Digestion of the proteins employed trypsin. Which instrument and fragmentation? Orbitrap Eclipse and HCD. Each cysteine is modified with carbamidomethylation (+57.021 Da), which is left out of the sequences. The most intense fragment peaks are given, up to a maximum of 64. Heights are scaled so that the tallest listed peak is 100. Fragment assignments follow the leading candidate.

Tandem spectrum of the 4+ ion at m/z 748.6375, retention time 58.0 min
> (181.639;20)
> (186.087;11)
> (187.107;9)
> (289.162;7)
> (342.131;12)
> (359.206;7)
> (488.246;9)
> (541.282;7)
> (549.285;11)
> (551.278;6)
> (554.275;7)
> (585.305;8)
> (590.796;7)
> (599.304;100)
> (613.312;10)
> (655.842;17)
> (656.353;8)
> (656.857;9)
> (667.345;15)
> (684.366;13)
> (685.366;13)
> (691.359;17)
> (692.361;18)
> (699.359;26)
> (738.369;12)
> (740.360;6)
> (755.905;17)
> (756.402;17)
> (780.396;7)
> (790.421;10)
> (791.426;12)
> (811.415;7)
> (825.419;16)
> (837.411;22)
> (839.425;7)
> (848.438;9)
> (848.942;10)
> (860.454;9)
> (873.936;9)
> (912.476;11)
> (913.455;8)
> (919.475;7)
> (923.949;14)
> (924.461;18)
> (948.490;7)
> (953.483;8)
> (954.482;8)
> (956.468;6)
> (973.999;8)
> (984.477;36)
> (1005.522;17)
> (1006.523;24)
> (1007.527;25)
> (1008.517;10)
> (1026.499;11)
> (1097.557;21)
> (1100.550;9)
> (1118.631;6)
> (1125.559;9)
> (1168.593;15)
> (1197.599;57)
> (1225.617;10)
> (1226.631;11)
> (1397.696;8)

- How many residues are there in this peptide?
  The peptide is 28 residues long.

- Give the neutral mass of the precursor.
  M = (m/z − 1.00728) × 4 = 2990.521 Da.

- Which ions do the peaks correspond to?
    186.087 int(GQ)
  359.206 y3
  488.246 y4
  549.285 b10++
  590.796 y10-NH3++
  599.304 y10++
  613.312 b12++
  655.842 y11++
  699.359 y12++
  755.905 y13++
  756.402 y13++ isotope
  790.421 y22+++
  811.415 y14-NH3++
  825.419 y7
  837.411 b8
  839.425 y15-H2O++
  848.438 y15++
  848.942 y15++ isotope
  912.476 y17++
  953.483 y8
  954.482 y8 isotope
  984.477 b9
  1097.557 b10
  1100.550 y9
  1168.593 b11
  1197.599 y10
  1225.617 b12
  1397.696 y12

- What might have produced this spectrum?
  1. AALETHDVFLAGAGQLSLPFQSHIESPR	99%

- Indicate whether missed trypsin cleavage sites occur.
  The peptide contains none.